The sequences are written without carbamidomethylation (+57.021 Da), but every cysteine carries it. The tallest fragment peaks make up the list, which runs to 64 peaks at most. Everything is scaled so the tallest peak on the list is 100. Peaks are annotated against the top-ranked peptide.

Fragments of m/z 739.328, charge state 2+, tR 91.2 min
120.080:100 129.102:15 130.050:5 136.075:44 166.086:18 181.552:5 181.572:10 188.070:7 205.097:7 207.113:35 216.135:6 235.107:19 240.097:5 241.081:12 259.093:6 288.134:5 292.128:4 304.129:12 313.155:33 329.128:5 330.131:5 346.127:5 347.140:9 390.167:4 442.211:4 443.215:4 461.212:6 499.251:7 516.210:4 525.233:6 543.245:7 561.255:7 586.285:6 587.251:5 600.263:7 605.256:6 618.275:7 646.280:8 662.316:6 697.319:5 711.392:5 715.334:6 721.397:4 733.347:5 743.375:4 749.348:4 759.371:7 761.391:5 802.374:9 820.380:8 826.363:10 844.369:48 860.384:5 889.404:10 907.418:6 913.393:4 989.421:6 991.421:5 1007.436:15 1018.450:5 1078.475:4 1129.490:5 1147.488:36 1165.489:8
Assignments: imm(F) = 120.080, b1 = 130.050, imm(Y) = 136.075, y1 = 166.086, internal-YA-28 = 207.113, internal-SK = 216.135, internal-YA = 235.107, b2-18 = 241.081, b2 = 259.093, y2 = 313.155, b3 = 346.127, internal-PEY = 390.167, b5-18 = 543.245, b5 = 561.255, b6-18 = 600.263, b6 = 618.275, b7-18 = 697.319, b7 = 715.334, b8-18 = 826.363, b8 = 844.369, y7 = 860.384, b9-18 = 989.421, b9 = 1007.436, b10 = 1078.475, b11-18 = 1147.488, b11 = 1165.489
Putative peptide: [Acetyl]-SESKSGPEYASFF
Assignment confidence: 99%
Also possible: none found
PTMs: acetylation on the N-terminus
Theoretical neutral mass: 1476.6409 Da
Matched intensity: 66%
Bonds covered: 11 of 12
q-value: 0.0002
Organism: Homo sapiens
Measured neutral mass: 1476.641 Da
Stretches of unproven order: K4-S5

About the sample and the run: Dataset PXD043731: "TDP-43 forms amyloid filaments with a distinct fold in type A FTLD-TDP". organism=Homo sapiens. The study determines cryo-EM structures of assembled TDP-43 filaments from prefrontal cortex of individuals with type A FTLD-TDP. Mass spectrometry of the sarkosyl-insoluble, pronase-treated filament fraction was used to identify post-translational modifications of assembled TDP-43. The two runs are STAGE-tip fractions of chymotryptic digests; there is no control group. The digest was prepared with chymotrypsin. Spectra were acquired by HCD fragmentation; the instrument was Orbitrap Eclipse.